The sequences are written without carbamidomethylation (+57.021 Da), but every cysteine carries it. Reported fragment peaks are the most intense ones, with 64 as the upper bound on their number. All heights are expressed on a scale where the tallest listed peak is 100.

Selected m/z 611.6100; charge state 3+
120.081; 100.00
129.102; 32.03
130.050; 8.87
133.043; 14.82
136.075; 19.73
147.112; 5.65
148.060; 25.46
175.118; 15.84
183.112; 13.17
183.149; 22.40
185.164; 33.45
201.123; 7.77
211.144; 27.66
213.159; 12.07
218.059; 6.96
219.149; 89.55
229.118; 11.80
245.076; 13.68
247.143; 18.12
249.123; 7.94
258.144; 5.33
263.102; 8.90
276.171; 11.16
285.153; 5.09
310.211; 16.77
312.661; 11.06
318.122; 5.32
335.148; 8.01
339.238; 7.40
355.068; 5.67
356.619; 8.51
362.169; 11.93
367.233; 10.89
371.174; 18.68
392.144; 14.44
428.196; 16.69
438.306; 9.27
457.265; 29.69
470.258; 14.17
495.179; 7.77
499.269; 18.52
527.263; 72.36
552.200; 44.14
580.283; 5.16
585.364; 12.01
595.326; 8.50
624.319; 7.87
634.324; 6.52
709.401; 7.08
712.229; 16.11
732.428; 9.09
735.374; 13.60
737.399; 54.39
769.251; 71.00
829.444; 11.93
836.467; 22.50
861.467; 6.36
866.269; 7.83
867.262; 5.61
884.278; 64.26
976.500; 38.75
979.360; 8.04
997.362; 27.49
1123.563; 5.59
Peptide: CPLGVPLVLDGCGCCR [90%]
Modified residues: only the fixed ones
Calculated mass: 1831.8202 Da
Intensity explained: 43%
Bond coverage: 13 of 15
Organism: Homo sapiens
Order not shown by the fragments: C1-L3
Fragment matches: 133.043 [a_1], 175.118 [y_1], 310.211 [int VPL], 318.122 [y_2-NH3], 335.148 [y_2], 356.619 [y_5 2+], 367.233 [int PLGV], 371.174 [b_3], 428.196 [b_4], 495.179 [y_3], 499.269 [a_5], 527.263 [b_5], 552.200 [y_4], 624.319 [b_6], 709.401 [a_7], 712.229 [y_5], 737.399 [b_7], 769.251 [y_6], 836.467 [b_8], 866.269 [y_7-H2O], 884.278 [y_7], 979.360 [y_8-H2O], 997.362 [y_8]

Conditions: The biological source of the sample is Homo sapiens. Experimental condition: material: urine; clinical group: healthy; extract: protein fraction (ultrafiltration retentate, digested); fraction: fraction 3-5; method: LC-MS/MS, Q Exactive. Acquired with HCD fragmentation.